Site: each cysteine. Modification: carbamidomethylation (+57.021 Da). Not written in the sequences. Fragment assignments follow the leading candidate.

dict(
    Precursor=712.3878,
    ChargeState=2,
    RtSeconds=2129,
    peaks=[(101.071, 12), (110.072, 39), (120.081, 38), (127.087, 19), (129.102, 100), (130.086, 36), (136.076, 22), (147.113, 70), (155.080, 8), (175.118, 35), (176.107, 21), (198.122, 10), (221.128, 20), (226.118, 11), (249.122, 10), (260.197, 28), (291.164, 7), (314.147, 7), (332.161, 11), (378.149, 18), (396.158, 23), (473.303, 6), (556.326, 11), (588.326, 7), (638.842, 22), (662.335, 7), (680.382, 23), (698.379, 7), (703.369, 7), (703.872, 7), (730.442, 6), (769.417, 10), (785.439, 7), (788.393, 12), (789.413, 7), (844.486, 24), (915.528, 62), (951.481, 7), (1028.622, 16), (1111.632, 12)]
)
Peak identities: 120.08 is immonium F | 129.10 is y1-H2O | 130.09 is y1-NH3 | 147.11 is y1 | 221.13 is a2 | 249.12 is b2 | 260.20 is y2 | 332.16 is b3-CH4SO | 378.15 is b3-H2O | 396.16 is b3 | 473.30 is y4 | 556.33 is y10-CH4SO++ | 588.33 is y10++ | 638.84 is y11++ | 680.38 is precursor-CH4SO++ | 703.37 is precursor-H2O++ | 703.87 is precursor-NH3++ | 730.44 is y6 | 844.49 is y7 | 915.53 is y8 | 1028.62 is y9
Proposed peptides:
1) FTM[+15.9949]IANKENVLK | 0.99
Formula: C63H106N16O19S; Intensity explained: 68%; Bond coverage: 9 of 11; Measured neutral mass: 1422.761 Da

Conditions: The sample derives from Dreissena polymorpha. Proteins were subjected to digestion with trypsin. The mass spectrometer was Q Exactive.